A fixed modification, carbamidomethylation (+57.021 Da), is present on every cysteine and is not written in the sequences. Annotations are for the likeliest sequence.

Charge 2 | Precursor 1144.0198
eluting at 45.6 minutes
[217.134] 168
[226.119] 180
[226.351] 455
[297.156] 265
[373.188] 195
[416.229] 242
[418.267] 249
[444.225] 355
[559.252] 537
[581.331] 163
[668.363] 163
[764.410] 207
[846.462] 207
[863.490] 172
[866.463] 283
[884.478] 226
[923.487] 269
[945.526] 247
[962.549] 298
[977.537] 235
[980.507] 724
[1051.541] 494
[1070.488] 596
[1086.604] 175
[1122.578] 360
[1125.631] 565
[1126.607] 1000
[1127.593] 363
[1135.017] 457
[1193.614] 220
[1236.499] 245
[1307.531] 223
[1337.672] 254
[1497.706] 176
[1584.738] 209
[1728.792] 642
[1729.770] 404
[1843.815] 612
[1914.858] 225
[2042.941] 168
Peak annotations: 418.267 y4, 581.331 y5 +Y, 668.363 y6 +S, 866.463 y8 +PT, 923.487 y9 +G, 980.507 y10 +G, 1051.541 y11 +A, 1122.578 y12 +A, 1193.614 y13 +A, 1337.672 y15 +GS, 1497.706 y16 +C, 1584.738 y17 +S, 1728.792 y19 +GS, 1843.815 y20 +N[Deamidated], 1914.858 y21 +A, 1070.488 y24^2 +PGA, 373.188 b4, 444.225 b5 +A, 559.252 b6 +N[Deamidated], 1236.499 b14, 1307.531 b15 +A, 217.134 a2, 416.229 a5, 1135.017 parent-H2O^2, 226.119 int. PGA, 297.156 int. PGAA
Rank 1: FPGAAN[Deamidated]GSSCGSAAAGGPTSYGTLK (confidence 0.99)
Mods: deamidation on N6; Precursor error: +1.2 ppm; Source protein: mRNA decay activator protein ZFP36L2 (ZFP36L2, P47974); Protein positions: 78-102; Stretches of unproven order: P2-A4, G7-S8, G11-S12, P18-T19, G22-K25

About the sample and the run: The material is from Homo sapiens. The sample: strain: MCF7; material: cells; extract: pan-14-3-3 immunoprecipitation. The protein sample was treated with trypsin for digestion. Instrument = Orbitrap Exploris 480; fragmentation = HCD.